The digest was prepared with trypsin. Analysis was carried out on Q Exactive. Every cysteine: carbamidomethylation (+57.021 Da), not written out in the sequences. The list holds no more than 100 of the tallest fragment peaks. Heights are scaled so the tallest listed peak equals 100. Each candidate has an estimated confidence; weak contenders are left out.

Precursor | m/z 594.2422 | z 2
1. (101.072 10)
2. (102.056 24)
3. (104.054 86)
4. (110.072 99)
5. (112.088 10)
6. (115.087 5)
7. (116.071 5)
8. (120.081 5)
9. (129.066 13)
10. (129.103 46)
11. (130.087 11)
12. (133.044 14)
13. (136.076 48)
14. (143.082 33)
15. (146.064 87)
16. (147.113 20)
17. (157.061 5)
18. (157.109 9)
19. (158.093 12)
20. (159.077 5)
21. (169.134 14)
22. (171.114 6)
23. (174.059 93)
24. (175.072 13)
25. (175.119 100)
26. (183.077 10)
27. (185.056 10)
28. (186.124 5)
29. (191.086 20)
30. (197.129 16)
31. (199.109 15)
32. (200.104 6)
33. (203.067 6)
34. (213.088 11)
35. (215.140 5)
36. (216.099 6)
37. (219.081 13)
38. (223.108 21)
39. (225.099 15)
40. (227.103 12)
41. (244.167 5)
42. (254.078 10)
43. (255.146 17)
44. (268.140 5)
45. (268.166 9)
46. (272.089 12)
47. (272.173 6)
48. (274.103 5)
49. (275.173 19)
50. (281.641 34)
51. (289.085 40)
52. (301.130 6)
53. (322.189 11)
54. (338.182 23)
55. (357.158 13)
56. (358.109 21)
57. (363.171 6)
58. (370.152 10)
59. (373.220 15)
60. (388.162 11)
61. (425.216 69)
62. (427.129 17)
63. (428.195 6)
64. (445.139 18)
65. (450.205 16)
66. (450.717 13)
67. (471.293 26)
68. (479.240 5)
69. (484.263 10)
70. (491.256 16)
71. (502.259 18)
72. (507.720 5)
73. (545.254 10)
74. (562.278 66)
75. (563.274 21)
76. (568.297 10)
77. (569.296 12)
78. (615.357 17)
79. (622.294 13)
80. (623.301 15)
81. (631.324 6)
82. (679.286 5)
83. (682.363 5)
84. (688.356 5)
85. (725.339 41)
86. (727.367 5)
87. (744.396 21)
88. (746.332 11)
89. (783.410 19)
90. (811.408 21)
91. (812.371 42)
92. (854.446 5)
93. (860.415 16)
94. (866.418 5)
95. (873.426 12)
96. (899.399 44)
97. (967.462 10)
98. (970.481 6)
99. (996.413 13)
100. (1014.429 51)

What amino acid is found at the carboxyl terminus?
It is arginine (R).

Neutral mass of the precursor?
M = (m/z − 1.00728) × 2 = 1186.470 Da.

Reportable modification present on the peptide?
Yes, acetylation on the N-terminus.

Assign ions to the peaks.
175.119: y1 +R; 338.182: y2 +Y; 425.216: y3 +S; 562.278: y4 +H; 281.641: y4 2+; 725.339: y5 +Y; 363.171: y5 2+; 812.371: y6 +S; 899.399: y7 +S; 450.205: y7 2+; 1014.429: y8 +D; 507.720: y8 2+; 174.059: b1 +[Acetyl]-M; 289.085: b2 +D; 157.109: y1-H2O; 158.093: y1-NH3; 545.254: y4-NH3; 996.413: y8-H2O; 358.109: b3-H2O; 445.139: b4-H2O; 146.064: a1; 157.061: internal-SS-H2O; 175.072: internal-SS; 185.056: internal-DS-H2O; 203.067: internal-DS; 225.099: internal-HS; 301.130: internal-YH; 370.152: internal-SYH-H2O; 388.162: internal-SYH; 104.054: imm(M); 110.072: imm(H); 112.088: imm(R-NH3); 136.076: imm(Y)

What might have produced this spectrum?
[Acetyl]-MDSSYHSYR
How sure: 99%
Alternative assignments: none close

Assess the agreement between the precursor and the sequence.
The calculated m/z comes out at 594.2429, for an error of -1.2 ppm.

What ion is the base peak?
m/z 175.119 represents y1, namely the last residue (R), charge 1+.

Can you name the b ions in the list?
b1 and b2.

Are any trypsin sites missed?
Zero missed sites.